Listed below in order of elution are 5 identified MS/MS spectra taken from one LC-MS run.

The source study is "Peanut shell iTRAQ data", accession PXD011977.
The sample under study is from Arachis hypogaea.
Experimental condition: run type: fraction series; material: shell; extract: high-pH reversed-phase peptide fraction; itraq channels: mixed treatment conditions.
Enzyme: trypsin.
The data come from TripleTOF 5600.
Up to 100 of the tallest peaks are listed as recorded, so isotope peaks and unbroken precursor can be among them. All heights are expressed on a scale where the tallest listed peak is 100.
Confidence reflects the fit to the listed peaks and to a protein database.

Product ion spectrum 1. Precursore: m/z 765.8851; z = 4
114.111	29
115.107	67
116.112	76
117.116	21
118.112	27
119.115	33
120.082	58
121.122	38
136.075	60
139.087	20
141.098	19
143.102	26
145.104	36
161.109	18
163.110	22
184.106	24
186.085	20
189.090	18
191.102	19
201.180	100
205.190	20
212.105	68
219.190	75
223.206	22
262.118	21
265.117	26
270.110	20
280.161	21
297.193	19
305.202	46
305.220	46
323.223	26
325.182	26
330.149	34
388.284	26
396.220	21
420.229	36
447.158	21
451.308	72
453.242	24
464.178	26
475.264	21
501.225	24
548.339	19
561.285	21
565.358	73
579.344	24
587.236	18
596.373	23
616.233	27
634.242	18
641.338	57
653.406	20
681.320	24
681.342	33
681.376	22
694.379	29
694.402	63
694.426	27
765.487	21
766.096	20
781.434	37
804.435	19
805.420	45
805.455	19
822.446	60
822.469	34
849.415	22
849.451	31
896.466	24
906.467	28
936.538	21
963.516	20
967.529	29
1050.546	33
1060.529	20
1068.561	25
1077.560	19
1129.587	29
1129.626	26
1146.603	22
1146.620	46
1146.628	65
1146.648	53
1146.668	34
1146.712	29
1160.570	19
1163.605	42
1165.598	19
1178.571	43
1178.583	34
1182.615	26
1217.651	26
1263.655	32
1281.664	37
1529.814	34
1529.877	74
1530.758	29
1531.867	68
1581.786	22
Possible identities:
1. K[iTRAQ8plex]YGQDATNVGDEGGFAPNIQENK[iTRAQ8plex] (confidence 95%)
Molecular formula: C118[13C]14H206N36[15N]2O45
Monoisotopic mass: 3059.5410 Da
Bond coverage: 11 of 22
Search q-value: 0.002
Fragment ions: y2 (565.358) | y3 (694.402) | y4 (822.469) | y7 (1146.648) | y12(2+) (804.435) | b2 (596.373) | b5 (896.466) | b6 (967.529) | b7 (1068.561) | b8 (1182.615) | b9 (1281.664) | b9(2+) (641.338) | y2-17 (548.339) | y4-17 (805.420) | y7-17 (1129.626) | b2-17 (579.344) | b6-18(2+) (475.264) | b7-18 (1050.546) | b8-17 (1165.598) | b9-18 (1263.655) | int. GGF (262.118) | int. YGQD (464.178) | imm(Y) (136.075) | reporter ion (114.111) | reporter ion (115.107) | reporter ion (116.112) | reporter ion (117.116) | reporter ion (118.112) | reporter ion (119.115) | reporter ion (121.122)

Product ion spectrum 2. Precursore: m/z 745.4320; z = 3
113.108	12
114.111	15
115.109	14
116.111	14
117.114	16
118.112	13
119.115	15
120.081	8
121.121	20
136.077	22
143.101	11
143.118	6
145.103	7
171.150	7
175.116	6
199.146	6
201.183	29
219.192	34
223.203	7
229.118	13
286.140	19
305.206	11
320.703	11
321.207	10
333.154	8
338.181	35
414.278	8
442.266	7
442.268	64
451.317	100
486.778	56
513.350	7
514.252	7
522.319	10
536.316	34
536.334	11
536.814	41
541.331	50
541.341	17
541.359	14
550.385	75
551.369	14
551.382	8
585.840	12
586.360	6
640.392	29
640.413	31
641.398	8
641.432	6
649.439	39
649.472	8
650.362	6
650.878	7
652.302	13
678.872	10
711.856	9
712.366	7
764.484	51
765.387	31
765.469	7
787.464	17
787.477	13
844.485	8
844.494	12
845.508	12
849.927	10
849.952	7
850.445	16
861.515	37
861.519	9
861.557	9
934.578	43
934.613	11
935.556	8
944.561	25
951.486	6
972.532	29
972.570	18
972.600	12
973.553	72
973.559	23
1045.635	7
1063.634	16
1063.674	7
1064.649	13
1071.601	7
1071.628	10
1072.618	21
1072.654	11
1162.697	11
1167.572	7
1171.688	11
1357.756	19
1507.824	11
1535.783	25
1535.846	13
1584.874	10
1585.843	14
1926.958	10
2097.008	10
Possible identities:
1. [iTRAQ8plex]-HVVFGQVVEGLDVVK[iTRAQ8plex] isolated at M+1 (confidence 90%)
Molecular formula: C89[13C]14H169N25[15N]2O27
Monoisotopic mass: 2232.3092 Da
Bond coverage: 14 of 14
Fragment ions: y1 (451.317) | y2 (550.385) | y4 (764.484) | y6 (934.578) | y7 (1063.634) | y8 (1162.697) | b1 (442.268) | b2 (541.341) | b3 (640.413) | b3(2+) (320.703) | b4 (787.477) | b5 (844.494) | b6 (972.570) | b6(2+) (486.778) | b7 (1071.628) | b7(2+) (536.316) | b8(2+) (585.840) | b9(2+) (650.362) | b10(2+) (678.872) | b12 (1584.874) | y7-18 (1045.635) | a1 (414.278) | a2 (513.350) | a6 (944.561) | int. VEG (286.140) | int. FGQ (333.154) | reporter ion (113.108) | reporter ion (114.111) | reporter ion (115.109) | reporter ion (116.111) | reporter ion (117.114) | reporter ion (118.112) | reporter ion (119.115) | reporter ion (121.121) | b3(2+) 13C (321.207) | b7(2+) 13C (536.814)

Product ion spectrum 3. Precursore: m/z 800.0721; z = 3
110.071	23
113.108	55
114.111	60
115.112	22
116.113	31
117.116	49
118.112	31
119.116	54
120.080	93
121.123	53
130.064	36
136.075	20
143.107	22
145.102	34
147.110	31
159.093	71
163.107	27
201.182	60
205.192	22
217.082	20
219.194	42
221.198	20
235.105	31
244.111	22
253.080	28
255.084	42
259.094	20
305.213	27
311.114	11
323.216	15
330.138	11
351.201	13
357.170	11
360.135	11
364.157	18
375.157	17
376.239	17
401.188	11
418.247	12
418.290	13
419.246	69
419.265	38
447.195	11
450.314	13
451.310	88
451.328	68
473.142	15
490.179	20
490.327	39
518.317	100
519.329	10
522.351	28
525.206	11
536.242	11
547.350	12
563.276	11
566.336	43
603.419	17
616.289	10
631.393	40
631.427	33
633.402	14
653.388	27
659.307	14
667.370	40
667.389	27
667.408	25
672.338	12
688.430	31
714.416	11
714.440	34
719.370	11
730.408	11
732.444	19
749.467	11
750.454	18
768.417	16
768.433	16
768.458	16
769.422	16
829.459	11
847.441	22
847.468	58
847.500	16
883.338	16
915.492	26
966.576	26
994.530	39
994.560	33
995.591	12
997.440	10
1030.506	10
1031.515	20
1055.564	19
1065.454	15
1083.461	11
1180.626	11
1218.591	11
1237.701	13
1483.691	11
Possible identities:
1. [iTRAQ8plex]-NVLTN[Deamidated]FWGMDFTTDK[iTRAQ8plex] (confidence 99%)
Molecular formula: C95[13C]14H164N24[15N]2O32S
Monoisotopic mass: 2397.2136 Da
Bond coverage: 13 of 14
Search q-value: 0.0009
Fragment ions: y1 (451.310) | y2 (566.336) | y3 (667.389) | y4 (768.433) | y5 (915.492) | y6 (1030.506) | y8 (1218.591) | b1 (419.246) | b2 (518.317) | b3 (631.393) | b4 (732.444) | b5 (847.468) | b6 (994.560) | b7 (1180.626) | b10 (1483.691) | b4-18 (714.440) | b5-18 (829.459) | a2 (490.327) | a3 (603.419) | imm(W) (159.093) | reporter ion (113.108) | reporter ion (114.111) | reporter ion (115.112) | reporter ion (116.113) | reporter ion (117.116) | reporter ion (118.112) | reporter ion (119.116) | reporter ion (121.123)

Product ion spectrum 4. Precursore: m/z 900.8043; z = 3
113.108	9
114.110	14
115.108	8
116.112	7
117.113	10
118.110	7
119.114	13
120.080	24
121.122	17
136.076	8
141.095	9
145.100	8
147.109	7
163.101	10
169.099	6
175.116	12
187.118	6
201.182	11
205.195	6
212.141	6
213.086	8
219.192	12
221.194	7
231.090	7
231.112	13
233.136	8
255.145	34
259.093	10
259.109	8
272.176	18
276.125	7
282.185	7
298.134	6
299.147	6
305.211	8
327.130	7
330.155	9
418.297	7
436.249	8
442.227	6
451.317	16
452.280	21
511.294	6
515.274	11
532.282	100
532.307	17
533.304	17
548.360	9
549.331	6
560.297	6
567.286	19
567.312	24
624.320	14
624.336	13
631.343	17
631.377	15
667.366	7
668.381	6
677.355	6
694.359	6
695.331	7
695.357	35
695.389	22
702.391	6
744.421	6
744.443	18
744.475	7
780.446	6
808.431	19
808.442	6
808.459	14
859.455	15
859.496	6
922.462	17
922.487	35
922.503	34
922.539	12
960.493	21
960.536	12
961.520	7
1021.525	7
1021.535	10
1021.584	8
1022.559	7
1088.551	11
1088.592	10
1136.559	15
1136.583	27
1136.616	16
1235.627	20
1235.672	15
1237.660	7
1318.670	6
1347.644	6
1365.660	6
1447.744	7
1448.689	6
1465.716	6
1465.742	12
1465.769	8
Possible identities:
1. [iTRAQ8plex]-FDGALNVDVTEFQTN[Deamidated]LVPYPR (confidence 98%)
Molecular formula: C116[13C]7H186N29[15N]O38
Monoisotopic mass: 2699.3750 Da
Bond coverage: 17 of 20
Fragment ions: y1 (175.116) | y2 (272.176) | y4 (532.282) | y5 (631.343) | y6 (744.443) | y7 (859.455) | y8 (960.493) | y9 (1088.592) | y10 (1235.627) | y12 (1465.716) | b1 (452.280) | b2 (567.312) | b3 (624.336) | b4 (695.357) | b5 (808.459) | b6 (922.487) | b8 (1136.583) | b9 (1235.672) | b11 (1465.742) | y2-17 (255.145) | y11-17 (1347.644) | y12-17 (1448.689) | b4-18 (677.355) | b10-18 (1318.670) | b11-18 (1447.744) | a4 (667.366) | int. LNVD (442.227) | imm(Y) (136.076) | cleaved tag (305.211) | reporter ion (113.108) | reporter ion (114.110) | reporter ion (115.108) | reporter ion (116.112) | reporter ion (117.113) | reporter ion (118.110) | reporter ion (119.114) | reporter ion (121.122)

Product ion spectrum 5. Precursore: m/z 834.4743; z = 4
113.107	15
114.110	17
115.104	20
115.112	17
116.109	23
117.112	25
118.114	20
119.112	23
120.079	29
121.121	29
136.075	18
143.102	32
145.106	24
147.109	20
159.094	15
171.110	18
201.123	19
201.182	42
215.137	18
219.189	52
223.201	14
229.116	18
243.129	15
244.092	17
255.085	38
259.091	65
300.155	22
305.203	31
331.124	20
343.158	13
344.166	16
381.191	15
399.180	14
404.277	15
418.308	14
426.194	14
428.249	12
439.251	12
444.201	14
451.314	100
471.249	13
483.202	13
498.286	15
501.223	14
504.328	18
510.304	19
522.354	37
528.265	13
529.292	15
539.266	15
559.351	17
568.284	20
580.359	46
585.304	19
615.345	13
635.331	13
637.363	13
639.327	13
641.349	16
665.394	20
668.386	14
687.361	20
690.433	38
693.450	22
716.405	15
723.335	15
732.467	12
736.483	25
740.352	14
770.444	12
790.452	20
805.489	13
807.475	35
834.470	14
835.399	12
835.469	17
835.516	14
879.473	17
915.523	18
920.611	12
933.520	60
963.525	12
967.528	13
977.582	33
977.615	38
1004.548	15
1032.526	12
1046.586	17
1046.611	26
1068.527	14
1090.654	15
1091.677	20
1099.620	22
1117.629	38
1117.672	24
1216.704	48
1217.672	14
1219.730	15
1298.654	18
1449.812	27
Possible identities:
1. K[iTRAQ8plex]SGLQDLAVLTGGDLITEELGLNLEK[iTRAQ8plex] (confidence 99%)
Molecular formula: C133[13C]14H252N36[15N]2O48
Monoisotopic mass: 3333.8857 Da
Bond coverage: 14 of 25
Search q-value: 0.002
Fragment ions: y1 (451.314) | y2 (580.359) | y3 (693.450) | y4 (807.475) | y6 (977.582) | y7 (1090.654) | y8 (1219.730) | y10 (1449.812) | b4 (690.433) | b6 (933.520) | b7 (1046.611) | b8 (1117.672) | b9 (1216.704) | b10(2+) (665.394) | y4-17 (790.452) | y10-18(2+) (716.405) | b3-18 (559.351) | b6-18 (915.523) | b8-18 (1099.620) | precursor(4+) (834.470) | int. DLA (300.155) | int. TGGD (331.124) | int. GGDL (343.158) | reporter ion (113.107) | reporter ion (114.110) | reporter ion (115.104) | reporter ion (115.112) | reporter ion (116.109) | reporter ion (117.112) | reporter ion (118.114) | reporter ion (119.112) | reporter ion (121.121)